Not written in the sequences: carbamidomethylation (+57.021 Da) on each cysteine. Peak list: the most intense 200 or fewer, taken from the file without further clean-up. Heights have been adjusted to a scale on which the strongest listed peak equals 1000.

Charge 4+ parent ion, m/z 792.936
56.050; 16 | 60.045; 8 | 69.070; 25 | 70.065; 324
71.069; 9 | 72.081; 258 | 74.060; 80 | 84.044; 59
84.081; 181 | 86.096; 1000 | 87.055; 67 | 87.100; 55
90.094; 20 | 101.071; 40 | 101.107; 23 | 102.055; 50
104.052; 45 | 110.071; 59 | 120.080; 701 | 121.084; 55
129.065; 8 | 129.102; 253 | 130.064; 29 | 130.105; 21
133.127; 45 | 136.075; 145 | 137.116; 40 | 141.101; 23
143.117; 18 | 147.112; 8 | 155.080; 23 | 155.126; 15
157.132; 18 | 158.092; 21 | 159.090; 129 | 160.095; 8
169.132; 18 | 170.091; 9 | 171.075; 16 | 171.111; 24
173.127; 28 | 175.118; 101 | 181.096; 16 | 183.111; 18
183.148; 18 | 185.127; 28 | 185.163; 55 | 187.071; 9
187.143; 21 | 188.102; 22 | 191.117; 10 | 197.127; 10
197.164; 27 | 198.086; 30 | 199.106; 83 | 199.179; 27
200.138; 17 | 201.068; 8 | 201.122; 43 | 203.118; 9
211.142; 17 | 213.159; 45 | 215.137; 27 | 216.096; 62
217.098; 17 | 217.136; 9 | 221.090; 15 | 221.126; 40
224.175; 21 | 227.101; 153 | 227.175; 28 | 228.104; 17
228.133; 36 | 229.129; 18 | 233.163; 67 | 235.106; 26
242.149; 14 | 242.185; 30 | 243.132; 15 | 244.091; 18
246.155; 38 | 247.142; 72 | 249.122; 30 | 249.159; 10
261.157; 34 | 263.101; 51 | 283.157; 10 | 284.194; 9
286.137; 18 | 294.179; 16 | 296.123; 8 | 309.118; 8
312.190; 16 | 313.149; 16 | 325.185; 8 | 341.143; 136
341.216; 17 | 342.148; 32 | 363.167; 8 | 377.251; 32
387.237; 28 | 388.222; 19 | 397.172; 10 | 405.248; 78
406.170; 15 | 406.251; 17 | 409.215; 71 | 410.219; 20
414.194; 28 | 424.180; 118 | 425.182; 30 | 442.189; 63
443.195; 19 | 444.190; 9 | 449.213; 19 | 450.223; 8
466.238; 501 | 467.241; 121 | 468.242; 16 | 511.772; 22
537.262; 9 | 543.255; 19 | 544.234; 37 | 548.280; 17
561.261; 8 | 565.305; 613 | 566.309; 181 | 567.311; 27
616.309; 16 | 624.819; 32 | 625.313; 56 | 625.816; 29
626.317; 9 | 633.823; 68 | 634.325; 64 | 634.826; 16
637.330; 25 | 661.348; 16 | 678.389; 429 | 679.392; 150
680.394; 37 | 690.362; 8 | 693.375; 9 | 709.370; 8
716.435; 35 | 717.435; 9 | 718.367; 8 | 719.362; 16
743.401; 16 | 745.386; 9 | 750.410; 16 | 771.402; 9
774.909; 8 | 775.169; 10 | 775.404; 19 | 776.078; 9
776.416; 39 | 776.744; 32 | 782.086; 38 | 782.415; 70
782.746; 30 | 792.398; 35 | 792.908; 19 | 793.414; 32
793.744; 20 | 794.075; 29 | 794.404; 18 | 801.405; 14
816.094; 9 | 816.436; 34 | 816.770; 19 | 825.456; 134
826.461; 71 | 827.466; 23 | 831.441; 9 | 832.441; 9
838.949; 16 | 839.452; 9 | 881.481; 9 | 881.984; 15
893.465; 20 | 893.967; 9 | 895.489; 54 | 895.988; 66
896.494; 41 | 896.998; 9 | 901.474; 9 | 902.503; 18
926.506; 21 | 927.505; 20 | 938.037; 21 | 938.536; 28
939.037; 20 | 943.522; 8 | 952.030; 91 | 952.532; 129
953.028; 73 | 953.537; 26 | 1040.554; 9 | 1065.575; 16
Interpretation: KIYPTIWWLFRDGLLPENTFIVGYAR
Match probability: 0.99
Mods: none
Calculated mass: 3167.6960 Da
Explained intensity: 79%
Cleavages seen: 16 of 25
Source protein: Glucose-6-phosphate 1-dehydrogenase (G6PD, P11413)
Residues: 47-72
Organism: Homo sapiens
Measured neutral mass: 3167.715 Da
Order not fixed by the main ion series: K1-I2, P4-I6, W8-G13, P16-E17
Peak assignments: y1 (175.118); y2 (246.155); y3 (409.215); y4 (466.238); y5 (565.305); y5 2+ (283.157); y6 (678.389); y7 (825.456); y8 (926.506); y9 (1040.554); y11 2+ (633.823); y12 2+ (690.362); b2 (242.185); b3 (405.248); b6 (716.435); b7 (902.503); b13 2+ (838.949); b14 2+ (895.489); b15 2+ (952.030); b19 3+ (782.086); y1-NH3 (158.092); y2-NH3 (229.129); y4-NH3 (449.213); y5-NH3 (548.280); y9-H2O 2+ (511.772); y11-H2O 2+ (624.819); y11-NH3 2+ (625.313); b2-H2O (224.175); b3-H2O (387.237); b3-NH3 (388.222); b15-NH3 2+ (943.522); a1 (101.107); a3 (377.251); internal GL-CO (143.117); internal GL (171.111); internal PT-H2O (181.096); internal LP-CO (183.148); internal IV-CO (185.163); internal TI-CO (187.143); internal NT-CO (188.102); internal TI-H2O (197.127); internal NT-H2O (198.086); internal PT (199.106); internal LL-CO (199.179); internal LP (211.142); internal IV (213.159); internal TI (215.137); internal NT (216.096); internal GY (221.090); internal TF-CO (221.126); internal PE (227.101); internal LL (227.175); internal LF-CO (233.163); internal YA (235.106); internal EN (244.091); internal TF (249.122); internal LF (261.157); internal GLL (284.194); internal DGL (286.137); internal PTI-H2O (294.179); internal PTI (312.190); internal PEN (341.143); internal NTF (363.167); internal PENT (442.189); immonium P (70.065); immonium V (72.081); immonium T (74.060); immonium E-H2O (84.044); immonium K-NH3 (84.081); immonium L/I (86.096); immonium N (87.055); immonium E (102.055); immonium F (120.080); immonium Y (136.075); immonium W (159.090); immonium P isotope (71.069); immonium L/I isotope (87.100); immonium F isotope (121.084); immonium W isotope (160.095); internal NT isotope (217.098); internal PE isotope (228.104); internal PEN isotope (342.148); b3 isotope (406.251); y3 isotope (410.219); internal PENT isotope (443.195); y4 isotope (467.241); y4 2nd isotope (468.242); y5 isotope (566.309); y5 2nd isotope (567.311); y11-NH3 2+ isotope (625.816); y11-NH3 2+ 2nd isotope (626.317); y11 2+ isotope (634.325); y11 2+ 2nd isotope (634.826); y6 isotope (679.392); y6 2nd isotope (680.394); b6 isotope (717.435); b19 3+ isotope (782.415); b19 3+ 2nd isotope (782.746); y7 isotope (826.461); y7 2nd isotope (827.466); b13 2+ isotope (839.452); b14 2+ isotope (895.988); b14 2+ 2nd isotope (896.494); b14 2+ 3rd isotope (896.998); y8 isotope (927.505); b15 2+ isotope (952.532); b15 2+ 2nd isotope (953.028); b15 2+ 3rd isotope (953.537)

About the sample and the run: The material is from Homo sapiens. Sample details: strain: U2OS; material: cells; method: SILAC labelling, Q Exactive. The enzyme used for digestion was trypsin. Precursors were fragmented using HCD.